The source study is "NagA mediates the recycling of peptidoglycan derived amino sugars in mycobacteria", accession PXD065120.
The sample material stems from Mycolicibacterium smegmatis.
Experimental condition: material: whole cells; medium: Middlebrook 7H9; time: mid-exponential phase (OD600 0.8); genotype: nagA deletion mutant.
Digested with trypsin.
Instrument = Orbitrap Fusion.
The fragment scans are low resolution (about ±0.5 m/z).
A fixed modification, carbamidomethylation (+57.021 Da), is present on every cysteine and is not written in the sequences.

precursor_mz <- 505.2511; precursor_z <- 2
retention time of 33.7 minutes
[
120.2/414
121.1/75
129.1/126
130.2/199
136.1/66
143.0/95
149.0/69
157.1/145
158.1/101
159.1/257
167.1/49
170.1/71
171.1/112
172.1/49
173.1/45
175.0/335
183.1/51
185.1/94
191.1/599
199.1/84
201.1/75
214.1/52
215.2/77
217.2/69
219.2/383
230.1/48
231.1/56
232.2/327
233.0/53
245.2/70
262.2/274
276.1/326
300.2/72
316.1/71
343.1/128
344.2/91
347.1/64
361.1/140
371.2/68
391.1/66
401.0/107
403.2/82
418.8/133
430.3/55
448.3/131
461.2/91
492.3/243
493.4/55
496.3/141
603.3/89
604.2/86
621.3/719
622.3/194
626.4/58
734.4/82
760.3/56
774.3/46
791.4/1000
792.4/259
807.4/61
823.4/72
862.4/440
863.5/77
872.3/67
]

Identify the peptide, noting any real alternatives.
- FAGLETESR [almost certain]

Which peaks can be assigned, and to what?
175.0 -> y1; 262.2 -> y2; 391.1 -> y3; 492.3 -> y4; 621.3 -> y5; 734.4 -> y6; 791.4 -> y7; 862.4 -> y8; 219.2 -> b2; 276.1 -> b3; 157.1 -> y1-H2O; 245.2 -> y2-NH3; 603.3 -> y5-H2O; 201.1 -> b2-H2O; 371.2 -> b4-H2O; 191.1 -> a2; 807.4 -> a8; 496.3 -> prec-H2O++; 493.4 -> y4 isotope; 622.3 -> y5 isotope; 792.4 -> y7 isotope; 863.5 -> y8 isotope

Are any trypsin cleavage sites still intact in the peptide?
Missed sites: 0.

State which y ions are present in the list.
y1, y2, y3, y4, y5, y6, y7 and y8.